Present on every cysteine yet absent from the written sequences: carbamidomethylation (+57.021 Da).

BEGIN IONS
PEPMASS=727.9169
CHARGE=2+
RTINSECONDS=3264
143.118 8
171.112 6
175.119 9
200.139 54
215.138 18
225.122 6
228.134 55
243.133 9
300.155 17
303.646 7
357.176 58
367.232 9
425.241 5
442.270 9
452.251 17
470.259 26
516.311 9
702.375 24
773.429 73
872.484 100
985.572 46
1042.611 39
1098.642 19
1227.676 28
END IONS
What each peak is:
ion	m/z
y1 +R	175.12
y4 +EIV	516.31
y6 +AD	702.38
y8 +GI	872.48
y9 +L	985.57
y10 +I	1098.64
y11 +E	1227.68
b2 +NI	228.13
b3 +E	357.18
b4 +I	470.26
b4-H2O	452.25
a2	200.14
internal-LG-CO	143.12
internal-LG	171.11
internal-IE-CO	215.14
internal-IE-H2O	225.12
internal-IE	243.13
internal-IAD	300.16
Peptide call: NIEILGIADEIVR [firm]
Precursor mass error: +3.6 ppm; Share of listed intensity explained: 78%; Bond coverage: 7 of 12; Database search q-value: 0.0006; Protein match: NAD kinase (nadK, A0A9R0NYQ0); Location: 29-41; Protein's organism: Amycolatopsis mediterranei

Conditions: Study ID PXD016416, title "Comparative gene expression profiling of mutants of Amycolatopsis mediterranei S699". organism=Amycolatopsis mediterranei S699. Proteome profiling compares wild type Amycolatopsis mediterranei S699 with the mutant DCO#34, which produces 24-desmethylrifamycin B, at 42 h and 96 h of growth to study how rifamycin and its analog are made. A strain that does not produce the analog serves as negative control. The sample: material: cells. The protease here was trypsin. The mass spectrometer was Q Exactive.